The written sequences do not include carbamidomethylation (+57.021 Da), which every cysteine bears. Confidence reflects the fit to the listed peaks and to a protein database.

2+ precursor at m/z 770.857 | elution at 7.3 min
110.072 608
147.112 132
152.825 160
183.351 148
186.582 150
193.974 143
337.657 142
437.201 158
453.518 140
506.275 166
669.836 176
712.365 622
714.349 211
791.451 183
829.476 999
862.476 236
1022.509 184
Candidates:
1) SDQSTCAPYRIDK - highly likely, 90%
Explained intensity: 20%
Bond coverage: 5 of 12
Observed mass: 1539.699 Da
Order taken from the database: S1-D2, Q3-T5, P8-D12
Explained peaks:
110.072 608 ?
147.112 132 y_1
152.825 160 ?
183.351 148 ?
186.582 150 ?
193.974 143 ?
337.657 142 ?
437.201 158 ?
453.518 140 ?
506.275 166 ?
669.836 176 y_11^2
712.365 622 ?
714.349 211 ?
791.451 183 y_6
829.476 999 ?
862.476 236 y_7
1022.509 184 y_8

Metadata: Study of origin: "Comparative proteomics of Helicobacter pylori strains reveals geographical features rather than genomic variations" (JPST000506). Recorded for this sample: organism: Helicobacter pylori. The proteins had been digested by trypsin.